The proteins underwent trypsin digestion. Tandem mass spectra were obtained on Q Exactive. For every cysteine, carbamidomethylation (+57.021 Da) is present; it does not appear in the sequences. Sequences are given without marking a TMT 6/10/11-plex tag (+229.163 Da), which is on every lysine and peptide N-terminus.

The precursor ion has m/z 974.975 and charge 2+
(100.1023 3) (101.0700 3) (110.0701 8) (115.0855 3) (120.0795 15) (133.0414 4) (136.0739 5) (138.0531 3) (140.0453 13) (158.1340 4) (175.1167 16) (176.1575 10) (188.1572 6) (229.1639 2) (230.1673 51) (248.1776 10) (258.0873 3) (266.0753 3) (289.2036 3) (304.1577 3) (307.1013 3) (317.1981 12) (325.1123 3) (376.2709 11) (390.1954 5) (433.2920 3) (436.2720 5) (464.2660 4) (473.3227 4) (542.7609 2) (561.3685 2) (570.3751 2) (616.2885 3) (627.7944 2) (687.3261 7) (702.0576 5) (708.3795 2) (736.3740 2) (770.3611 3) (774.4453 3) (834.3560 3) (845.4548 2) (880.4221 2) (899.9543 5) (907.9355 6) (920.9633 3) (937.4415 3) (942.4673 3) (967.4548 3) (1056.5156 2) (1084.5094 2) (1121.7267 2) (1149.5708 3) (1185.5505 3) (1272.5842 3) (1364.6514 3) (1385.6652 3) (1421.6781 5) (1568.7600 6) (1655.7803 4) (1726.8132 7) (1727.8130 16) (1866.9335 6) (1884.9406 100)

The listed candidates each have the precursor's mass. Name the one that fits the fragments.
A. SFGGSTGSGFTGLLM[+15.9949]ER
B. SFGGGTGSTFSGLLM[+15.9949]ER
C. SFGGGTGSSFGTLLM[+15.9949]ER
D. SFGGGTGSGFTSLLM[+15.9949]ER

(D)
Matching b and y ions: 7 for A, 8 for B, 9 for C and 11 for D.

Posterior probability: 99%
Ion assignments: 120.0795 imm F | 175.1167 y1 | 230.1673 intact tag | 289.2036 a1 | 304.1577 y2 | 317.1981 b1 | 436.2720 a2 | 464.2660 b2 | 708.3795 a6 | 736.3740 b6 | 880.4221 b8 | 937.4415 b9 | 1056.5156 a10 | 1084.5094 b10 | 1149.5708 y11-CH4SO | 1185.5505 b11 | 1272.5842 b12 | 1364.6514 y14-CH4SO | 1385.6652 b13 | 1421.6781 y15-CH4SO